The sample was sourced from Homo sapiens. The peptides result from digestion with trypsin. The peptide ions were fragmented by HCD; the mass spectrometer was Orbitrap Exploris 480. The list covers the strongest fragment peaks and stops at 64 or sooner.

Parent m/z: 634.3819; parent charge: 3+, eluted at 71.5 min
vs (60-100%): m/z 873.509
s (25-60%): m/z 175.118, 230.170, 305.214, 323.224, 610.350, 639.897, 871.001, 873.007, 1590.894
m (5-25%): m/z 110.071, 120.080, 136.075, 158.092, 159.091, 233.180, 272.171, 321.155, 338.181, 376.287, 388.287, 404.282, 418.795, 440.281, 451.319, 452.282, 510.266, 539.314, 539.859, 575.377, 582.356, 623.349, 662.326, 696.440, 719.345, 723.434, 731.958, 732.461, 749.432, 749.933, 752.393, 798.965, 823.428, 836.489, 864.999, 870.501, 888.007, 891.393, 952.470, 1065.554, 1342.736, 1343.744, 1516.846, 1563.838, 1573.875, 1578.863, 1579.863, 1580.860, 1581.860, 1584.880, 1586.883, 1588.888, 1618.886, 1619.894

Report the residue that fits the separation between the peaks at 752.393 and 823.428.
The interval measures 71.035 and matches alanine (A), residue mass 71.037.

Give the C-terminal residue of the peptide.
The residue is arginine (R).

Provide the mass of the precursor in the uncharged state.
M = (m/z − 1.00728) × 3 = 1900.124 Da.

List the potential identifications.
[+304.2071]-VK[+304.2071]LEAEIATYR, 0.99

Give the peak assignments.
| m/z | ion |
|---|---|
| 175.12 | y1 |
| 338.18 | y2 |
| 510.27 | y4 |
| 623.35 | y5 |
| 752.39 | y6 |
| 823.43 | y7 |
| 952.47 | y8 |
| 1065.55 | y9 |
| 749.43 | y10++ |
| 404.28 | b1 |
| 418.80 | b2++ |
| 539.86 | b4++ |
| 575.38 | b5++ |
| 639.90 | b6++ |
| 696.44 | b7++ |
| 731.96 | b8++ |
| 158.09 | y1-NH3 |
| 321.16 | y2-NH3 |
| 376.29 | a1 |
| 136.08 | Imm-Y |
| 305.21 | whole tag |
| 732.46 | b8++ isotope |
| 749.93 | y10++ isotope |

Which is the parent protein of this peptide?
Keratin, type I cytoskeletal 18 (KRT18, P05783), residues 371 to 381.

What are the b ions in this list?
b1, b2, b4, b5, b6, b7 and b8.

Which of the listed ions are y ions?
y1, y2, y4, y5, y6, y7, y8, y9 and y10.

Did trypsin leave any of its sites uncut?
Yes: after K2 (1 in all).